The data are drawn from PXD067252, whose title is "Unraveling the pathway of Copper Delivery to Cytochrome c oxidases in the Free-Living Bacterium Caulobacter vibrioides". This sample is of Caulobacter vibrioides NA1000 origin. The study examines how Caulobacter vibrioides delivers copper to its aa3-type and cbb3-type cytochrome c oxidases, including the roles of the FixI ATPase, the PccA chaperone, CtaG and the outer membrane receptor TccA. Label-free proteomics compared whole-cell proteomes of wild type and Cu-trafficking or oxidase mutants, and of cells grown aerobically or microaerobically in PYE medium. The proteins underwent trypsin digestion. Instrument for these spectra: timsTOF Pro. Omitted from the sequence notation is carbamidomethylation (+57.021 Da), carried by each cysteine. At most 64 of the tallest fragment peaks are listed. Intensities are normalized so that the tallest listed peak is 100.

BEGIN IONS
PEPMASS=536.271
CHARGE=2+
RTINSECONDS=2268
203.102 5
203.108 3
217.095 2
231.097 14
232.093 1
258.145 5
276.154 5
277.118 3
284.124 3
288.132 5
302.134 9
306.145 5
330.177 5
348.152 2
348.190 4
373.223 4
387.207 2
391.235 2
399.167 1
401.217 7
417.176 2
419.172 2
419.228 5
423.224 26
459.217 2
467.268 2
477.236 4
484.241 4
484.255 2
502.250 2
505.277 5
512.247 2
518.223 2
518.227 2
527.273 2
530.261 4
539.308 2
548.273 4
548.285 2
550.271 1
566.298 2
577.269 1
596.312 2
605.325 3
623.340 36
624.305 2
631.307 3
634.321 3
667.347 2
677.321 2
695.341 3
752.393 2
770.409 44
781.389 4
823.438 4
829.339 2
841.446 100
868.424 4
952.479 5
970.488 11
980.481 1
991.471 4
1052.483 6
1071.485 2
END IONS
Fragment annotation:
* 841.446 = y7
* 770.409 = y6
* 623.340 = y5
* 423.224 = y3
* 231.097 = b2
* 970.488 = y8
* 302.134 = b3
* 306.145 = int(AFS)
* 952.479 = y8-H2O
* 276.154 = y2
* 288.132 = int(AFS-H2O)
* 258.145 = y2-H2O
* 419.228 = int(AFSL)
* 203.102 = a2
* 348.190 = int(FSL)
* 477.236 = y8-NH3^2
* 823.438 = y7-H2O
* 605.325 = y5-H2O
* 631.307 = b6-H2O
* 277.118 = int(FE)
* 284.124 = b3-H2O
* 752.393 = y6-H2O
* 518.223 = b5-H2O
* 348.152 = int(EAF)
Likeliest peptide: TEAFSLFEK (99%)
Elemental formula: C50H74N10O16
Calculated monoisotopic mass: 1070.5284 Da
Explained intensity: 73%
Bonds covered: 6 of 8
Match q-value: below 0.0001
Source protein: Protein translocase subunit SecA (secA, B8H392)
Position in protein: 816-824
Protein's organism: Caulobacter vibrioides
Neutral mass: 1070.527 Da